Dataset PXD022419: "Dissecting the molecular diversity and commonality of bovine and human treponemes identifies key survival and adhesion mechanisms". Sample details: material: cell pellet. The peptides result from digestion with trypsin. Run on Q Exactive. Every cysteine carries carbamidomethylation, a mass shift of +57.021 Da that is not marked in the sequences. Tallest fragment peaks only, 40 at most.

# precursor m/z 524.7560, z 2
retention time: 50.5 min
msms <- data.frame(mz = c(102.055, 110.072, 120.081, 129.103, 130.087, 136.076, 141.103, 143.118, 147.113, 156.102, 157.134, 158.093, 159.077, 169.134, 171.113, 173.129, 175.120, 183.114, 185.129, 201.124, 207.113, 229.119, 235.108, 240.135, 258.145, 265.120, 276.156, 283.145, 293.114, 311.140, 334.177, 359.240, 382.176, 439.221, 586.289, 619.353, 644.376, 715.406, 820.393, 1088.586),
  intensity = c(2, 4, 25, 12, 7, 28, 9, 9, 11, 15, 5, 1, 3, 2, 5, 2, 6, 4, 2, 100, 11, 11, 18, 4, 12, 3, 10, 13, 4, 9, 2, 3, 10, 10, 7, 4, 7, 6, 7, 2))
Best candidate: DIAYFYEK, probability 0.99
Mods: none | Chemical formula: C51H69N9O15 | Bonds covered: 5 of 7 | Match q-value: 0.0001 | Neutral mass: 1047.497 Da
Peak assignments:
102.055	imm. E
120.081	imm. F
129.103	y1-H2O
130.087	y1-NH3
136.076	imm. Y
147.113	y1
157.134	int(IA-CO)
185.129	int(IA)
201.124	a2
207.113	int(AY-CO)
229.119	b2
235.108	int(AY)
258.145	y2-H2O
265.120	int(YE-CO)
276.156	y2
283.145	int(YF-CO)
293.114	int(YE)
311.140	int(YF)
382.176	int(AYF)
439.221	y3
586.289	y4
820.393	y6